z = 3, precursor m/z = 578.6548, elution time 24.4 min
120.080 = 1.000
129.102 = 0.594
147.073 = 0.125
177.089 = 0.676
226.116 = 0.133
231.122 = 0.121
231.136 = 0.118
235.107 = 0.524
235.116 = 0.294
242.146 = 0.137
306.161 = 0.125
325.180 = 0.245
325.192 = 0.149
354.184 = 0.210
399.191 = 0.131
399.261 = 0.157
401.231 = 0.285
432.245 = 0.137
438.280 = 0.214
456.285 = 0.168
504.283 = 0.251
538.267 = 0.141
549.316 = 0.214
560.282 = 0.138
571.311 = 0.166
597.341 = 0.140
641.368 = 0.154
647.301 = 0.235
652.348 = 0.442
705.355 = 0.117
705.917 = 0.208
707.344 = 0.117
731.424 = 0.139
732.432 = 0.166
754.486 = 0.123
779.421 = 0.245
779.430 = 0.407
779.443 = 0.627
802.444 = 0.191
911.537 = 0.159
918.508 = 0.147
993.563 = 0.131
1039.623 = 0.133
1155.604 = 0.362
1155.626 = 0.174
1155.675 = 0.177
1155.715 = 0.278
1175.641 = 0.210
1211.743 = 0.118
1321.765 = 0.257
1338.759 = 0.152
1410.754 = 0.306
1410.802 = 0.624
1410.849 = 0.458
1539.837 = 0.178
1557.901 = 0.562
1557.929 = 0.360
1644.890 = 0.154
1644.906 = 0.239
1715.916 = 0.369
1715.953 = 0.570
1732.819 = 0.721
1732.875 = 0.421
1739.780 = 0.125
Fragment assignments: 177.089 y(2) +SA | 456.285 b(4) | 571.311 b(5) +D | 911.537 b(8) +KVI | 1039.623 b(9) +Q | 1410.802 b(13) | 705.917 b(13)^2+ | 1557.901 b(14) +F | 779.430 b(14)^2+ | 1644.890 b(15) +S | 918.508 y(9)-H2O | 438.280 b(4)-H2O | 1321.765 b(12)-H2O | 1539.837 b(14)-H2O | 120.080 F immonium
Peptide call: DLKVDKVIQAQTAFSA 0.90
Modified residues: none
Calculated mass: 1732.9359 Da
Precursor error: +3.8 ppm
Explained intensity: 29%
Protein match: Syntenin-1 (SDCBP, O00560)
Taxon: Homo sapiens
Stretches of unproven order: D1-V4, K6-I8, A10-A13

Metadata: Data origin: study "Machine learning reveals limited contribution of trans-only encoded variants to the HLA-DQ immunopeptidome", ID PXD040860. Source organism: Homo sapiens. Sample conditions: run type: fraction series; strain: IHW09075; material: HLA-homozygous B lymphoblastoid cells; medium: RPMI with 15% fetal bovine serum and sodium pyruvate; extract: HLA-DQ-bound peptides (SPVL3 antibody affinity eluate); fraction: RP-HPLC fraction 21. Sample preparation did not include digestion with a protease. Spectra were acquired on TripleTOF 5600.